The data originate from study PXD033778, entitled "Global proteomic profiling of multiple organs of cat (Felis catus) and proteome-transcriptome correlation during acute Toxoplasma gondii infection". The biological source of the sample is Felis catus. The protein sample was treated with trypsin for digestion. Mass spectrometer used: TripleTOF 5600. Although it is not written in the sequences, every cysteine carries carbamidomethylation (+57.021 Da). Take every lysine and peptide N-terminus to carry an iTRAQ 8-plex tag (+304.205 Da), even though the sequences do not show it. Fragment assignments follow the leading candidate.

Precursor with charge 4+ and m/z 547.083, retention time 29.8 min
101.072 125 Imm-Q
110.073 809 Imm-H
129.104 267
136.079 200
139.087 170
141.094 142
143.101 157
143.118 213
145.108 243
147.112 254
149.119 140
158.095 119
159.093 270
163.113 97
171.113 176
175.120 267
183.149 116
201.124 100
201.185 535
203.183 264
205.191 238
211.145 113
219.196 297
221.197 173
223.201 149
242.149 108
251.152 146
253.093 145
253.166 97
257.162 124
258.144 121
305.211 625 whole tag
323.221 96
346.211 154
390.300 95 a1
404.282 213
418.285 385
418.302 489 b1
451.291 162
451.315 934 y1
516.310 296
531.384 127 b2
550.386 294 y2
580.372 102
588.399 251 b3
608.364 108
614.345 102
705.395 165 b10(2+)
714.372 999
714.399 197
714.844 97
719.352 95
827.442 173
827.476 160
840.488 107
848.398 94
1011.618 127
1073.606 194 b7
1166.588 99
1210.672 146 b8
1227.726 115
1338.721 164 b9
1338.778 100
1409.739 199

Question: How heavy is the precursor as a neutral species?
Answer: Mass (neutral) 2184.303 Da, computed as (m/z − 1.00728) × 4.

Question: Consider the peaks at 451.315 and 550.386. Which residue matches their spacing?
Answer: Gap of 99.071 observed, consistent with residue mass 99.068 for valine (V).

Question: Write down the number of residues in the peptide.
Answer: It has 14 residues.

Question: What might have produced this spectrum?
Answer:
  LLGVQEEHQALLVK	near certain

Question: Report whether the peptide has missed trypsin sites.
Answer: None were missed.

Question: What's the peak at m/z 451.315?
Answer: m/z 451.315 is assigned as y1, that is, the last residue (K), charge 1+.

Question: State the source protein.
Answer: Tuftelin 1 (TUFT1, A0ABI8AFC6), residues 236 to 249.